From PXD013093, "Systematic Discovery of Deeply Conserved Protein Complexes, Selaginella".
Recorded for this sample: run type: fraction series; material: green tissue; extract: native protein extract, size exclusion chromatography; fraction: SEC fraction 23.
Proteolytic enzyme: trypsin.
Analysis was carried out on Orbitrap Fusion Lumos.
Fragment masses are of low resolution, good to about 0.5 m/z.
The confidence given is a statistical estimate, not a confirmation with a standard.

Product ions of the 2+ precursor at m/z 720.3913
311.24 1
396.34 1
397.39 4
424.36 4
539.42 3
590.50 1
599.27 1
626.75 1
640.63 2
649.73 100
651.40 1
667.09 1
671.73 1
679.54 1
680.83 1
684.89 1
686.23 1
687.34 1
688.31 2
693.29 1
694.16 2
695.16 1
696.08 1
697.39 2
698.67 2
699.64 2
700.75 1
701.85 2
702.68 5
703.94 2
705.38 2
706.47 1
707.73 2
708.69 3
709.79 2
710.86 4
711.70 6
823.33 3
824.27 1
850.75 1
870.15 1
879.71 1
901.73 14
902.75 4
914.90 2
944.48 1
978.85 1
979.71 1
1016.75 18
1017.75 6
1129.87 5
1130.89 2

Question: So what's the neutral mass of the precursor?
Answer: In daltons, 1438.768, from (m/z − 1.00728) × 2.

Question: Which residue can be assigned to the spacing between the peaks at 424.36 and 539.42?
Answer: The gap is 115.06, which matches aspartate (D), residue mass 115.03.

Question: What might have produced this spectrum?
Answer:
  AAPAIDPTLQDSLK, almost certain

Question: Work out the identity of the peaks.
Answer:
901.73: y8
1016.75: y9
1129.87: y10
649.73: y12^2
424.36: b5
539.42: b6
711.70: parent-H2O^2
902.75: y8 iso1
1017.75: y9 iso1
1130.89: y10 iso1